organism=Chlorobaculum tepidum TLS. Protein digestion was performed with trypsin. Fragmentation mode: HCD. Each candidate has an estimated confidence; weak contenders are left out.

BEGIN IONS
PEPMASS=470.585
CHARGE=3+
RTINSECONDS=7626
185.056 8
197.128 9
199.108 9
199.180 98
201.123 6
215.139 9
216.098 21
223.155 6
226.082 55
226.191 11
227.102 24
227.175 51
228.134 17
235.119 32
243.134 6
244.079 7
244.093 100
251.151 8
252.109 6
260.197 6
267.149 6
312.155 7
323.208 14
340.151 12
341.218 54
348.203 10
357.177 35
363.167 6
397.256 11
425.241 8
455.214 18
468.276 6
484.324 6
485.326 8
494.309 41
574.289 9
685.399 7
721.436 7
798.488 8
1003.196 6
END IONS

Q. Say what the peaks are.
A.
199.108 → a2
227.102 → b2
260.197 → y2
397.256 → y3
455.214 → b4
494.309 → y4
721.436 → y6

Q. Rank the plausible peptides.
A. PELDFSNLPHIK
Confidence: 99%

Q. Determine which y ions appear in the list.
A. y2, y3, y4 and y6.

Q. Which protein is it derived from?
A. 2-isopropylmalate synthase (leuA-2, Q8KAP9), residues 297 to 308.